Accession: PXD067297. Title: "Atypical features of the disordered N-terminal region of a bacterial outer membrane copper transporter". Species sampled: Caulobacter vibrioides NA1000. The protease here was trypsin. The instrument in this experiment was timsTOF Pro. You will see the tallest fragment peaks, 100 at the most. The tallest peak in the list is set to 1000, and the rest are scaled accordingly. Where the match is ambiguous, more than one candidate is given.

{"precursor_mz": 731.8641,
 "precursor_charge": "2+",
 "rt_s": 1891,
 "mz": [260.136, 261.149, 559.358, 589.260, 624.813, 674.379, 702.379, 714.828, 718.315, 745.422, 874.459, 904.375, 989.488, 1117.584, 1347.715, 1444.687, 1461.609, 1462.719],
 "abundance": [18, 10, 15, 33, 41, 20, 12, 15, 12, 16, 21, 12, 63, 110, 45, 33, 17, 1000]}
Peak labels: y5 at 559.358, y6 at 674.379, y7 at 745.422, y8 at 874.459, y9 at 989.488, y10 at 1117.584, y11^2 at 624.813, y12 at 1347.715, b5 at 589.260, b6 at 718.315, b8 at 904.375, precursor at 1462.719
Suggested sequence: DVMKDEADLSALR
Chance of being right: 99%
Calculated mass: 1461.7133 Da | Share of listed intensity explained: 93% | Cleavages seen: 8 of 12 | Protein's organism: Caulobacter vibrioides | Observed mass: 1461.714 Da